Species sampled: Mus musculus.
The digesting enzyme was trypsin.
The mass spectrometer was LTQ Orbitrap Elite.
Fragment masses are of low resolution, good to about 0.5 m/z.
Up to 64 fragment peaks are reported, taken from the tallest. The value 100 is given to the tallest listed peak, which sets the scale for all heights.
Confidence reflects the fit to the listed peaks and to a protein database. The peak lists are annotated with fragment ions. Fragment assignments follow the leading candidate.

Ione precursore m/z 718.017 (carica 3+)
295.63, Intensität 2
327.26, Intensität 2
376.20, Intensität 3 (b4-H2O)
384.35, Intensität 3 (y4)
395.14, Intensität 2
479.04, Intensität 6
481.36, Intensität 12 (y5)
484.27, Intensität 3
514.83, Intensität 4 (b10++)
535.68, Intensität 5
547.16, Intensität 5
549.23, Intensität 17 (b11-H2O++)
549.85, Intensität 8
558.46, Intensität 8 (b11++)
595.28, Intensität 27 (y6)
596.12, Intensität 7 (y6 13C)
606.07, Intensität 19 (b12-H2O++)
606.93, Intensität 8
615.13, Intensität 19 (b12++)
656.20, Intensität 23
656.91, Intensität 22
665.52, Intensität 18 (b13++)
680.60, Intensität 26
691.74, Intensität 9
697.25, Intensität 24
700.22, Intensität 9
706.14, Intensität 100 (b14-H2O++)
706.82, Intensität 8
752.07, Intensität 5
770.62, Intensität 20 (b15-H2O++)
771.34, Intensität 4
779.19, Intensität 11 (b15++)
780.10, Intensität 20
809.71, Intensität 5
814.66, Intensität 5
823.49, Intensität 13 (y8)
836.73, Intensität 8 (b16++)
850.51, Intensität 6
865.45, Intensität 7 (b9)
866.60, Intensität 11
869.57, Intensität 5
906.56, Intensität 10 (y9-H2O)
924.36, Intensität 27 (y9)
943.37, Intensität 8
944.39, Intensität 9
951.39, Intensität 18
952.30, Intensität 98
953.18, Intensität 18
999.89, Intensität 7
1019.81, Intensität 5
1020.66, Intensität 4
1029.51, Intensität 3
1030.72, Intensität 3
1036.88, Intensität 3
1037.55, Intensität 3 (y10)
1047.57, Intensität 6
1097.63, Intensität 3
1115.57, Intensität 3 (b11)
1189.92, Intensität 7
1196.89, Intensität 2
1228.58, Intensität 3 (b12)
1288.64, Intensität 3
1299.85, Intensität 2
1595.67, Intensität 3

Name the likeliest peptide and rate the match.
NAAHEDGGIYSLTVENPAGTK[+8.0142], confident

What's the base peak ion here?
m/z 706.14, ion b14-H2O++, the first 14 residues (NAAHEDGGIYSLTV), charge 2+ after loss of water.

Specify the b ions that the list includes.
b9, b10, b11, b12, b13, b15 and b16.